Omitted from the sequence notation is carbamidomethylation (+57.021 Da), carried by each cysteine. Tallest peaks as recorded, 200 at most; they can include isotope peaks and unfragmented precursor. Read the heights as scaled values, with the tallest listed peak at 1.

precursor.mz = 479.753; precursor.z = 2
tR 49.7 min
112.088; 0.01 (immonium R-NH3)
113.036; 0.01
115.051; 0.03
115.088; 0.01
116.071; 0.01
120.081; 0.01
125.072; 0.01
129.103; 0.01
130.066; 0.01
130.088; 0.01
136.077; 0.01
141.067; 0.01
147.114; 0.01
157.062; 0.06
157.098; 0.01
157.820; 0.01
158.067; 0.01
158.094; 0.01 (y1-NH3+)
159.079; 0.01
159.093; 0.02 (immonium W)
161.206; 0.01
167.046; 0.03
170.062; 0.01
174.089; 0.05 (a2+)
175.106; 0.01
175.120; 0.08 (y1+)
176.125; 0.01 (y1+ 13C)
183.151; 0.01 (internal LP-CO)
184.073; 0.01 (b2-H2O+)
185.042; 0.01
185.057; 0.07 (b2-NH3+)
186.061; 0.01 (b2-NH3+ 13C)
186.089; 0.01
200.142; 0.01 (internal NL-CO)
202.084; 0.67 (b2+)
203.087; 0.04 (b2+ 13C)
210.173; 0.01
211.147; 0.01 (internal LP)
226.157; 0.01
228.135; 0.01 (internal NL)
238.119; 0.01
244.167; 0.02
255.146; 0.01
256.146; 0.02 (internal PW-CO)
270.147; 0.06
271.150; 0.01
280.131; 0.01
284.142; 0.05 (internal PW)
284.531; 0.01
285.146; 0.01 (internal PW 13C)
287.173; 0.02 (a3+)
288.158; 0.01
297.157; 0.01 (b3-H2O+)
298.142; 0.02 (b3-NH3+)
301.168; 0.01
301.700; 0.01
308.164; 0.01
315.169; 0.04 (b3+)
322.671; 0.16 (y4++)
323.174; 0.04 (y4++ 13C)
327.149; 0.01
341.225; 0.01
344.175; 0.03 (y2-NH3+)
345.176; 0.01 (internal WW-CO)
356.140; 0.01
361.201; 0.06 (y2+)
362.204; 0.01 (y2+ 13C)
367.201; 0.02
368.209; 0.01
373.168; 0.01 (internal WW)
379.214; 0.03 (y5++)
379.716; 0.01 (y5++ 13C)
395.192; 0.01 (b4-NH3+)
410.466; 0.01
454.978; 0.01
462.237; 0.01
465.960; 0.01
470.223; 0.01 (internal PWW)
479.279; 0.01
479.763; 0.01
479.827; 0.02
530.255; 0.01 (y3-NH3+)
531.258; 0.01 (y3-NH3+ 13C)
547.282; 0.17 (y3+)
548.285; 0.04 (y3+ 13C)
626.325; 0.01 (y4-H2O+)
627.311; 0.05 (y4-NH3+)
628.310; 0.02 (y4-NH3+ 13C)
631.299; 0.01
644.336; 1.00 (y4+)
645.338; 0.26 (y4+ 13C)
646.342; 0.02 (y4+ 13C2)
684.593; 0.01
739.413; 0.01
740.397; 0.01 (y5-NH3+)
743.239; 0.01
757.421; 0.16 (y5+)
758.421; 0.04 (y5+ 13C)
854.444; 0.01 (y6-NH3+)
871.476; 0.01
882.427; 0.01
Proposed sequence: SNLPWWR
Reliability: almost certain
Modifications: none; Formula: C46H63N13O10; Theoretical neutral mass: 957.4821 Da; Order not fixed by the main ion series: S1-N2

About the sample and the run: The sample is from Homo sapiens. Spectra were acquired by HCD fragmentation.